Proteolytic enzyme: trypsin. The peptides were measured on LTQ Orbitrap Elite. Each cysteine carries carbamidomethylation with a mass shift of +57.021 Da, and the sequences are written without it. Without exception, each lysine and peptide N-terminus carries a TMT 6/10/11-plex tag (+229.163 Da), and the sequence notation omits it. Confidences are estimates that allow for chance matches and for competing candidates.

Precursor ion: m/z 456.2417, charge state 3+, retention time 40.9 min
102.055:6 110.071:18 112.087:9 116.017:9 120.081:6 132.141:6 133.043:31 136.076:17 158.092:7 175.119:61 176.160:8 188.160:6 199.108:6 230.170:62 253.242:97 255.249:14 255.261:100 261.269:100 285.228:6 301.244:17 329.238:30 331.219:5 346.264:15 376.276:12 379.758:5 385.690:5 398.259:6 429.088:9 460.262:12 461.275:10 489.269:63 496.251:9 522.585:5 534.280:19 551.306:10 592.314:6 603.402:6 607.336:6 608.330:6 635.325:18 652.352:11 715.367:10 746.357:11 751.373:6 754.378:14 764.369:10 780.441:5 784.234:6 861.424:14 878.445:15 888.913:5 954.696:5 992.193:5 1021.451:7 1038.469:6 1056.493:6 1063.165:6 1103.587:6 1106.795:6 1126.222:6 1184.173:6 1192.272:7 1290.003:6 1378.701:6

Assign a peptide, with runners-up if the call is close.
VCPETGYRR
Reliability: very high
Runners-up: n/a

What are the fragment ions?
y1 at 175.12, y2 at 331.22, y4 at 551.31, y5 at 652.35, y7 at 878.45, y8 at 1038.47, b1 at 329.24, b2 at 489.27, b4 at 715.37, y1-NH3 at 158.09, y4-NH3 at 534.28, y5-NH3 at 635.33, y6-NH3 at 764.37, y7-NH3 at 861.42, y8-NH3 at 1021.45, a1 at 301.24, a2 at 461.28, E immonium at 102.06, R-NH3 immonium at 112.09, C(cam) immonium at 133.04, Y immonium at 136.08, intact tag at 230.17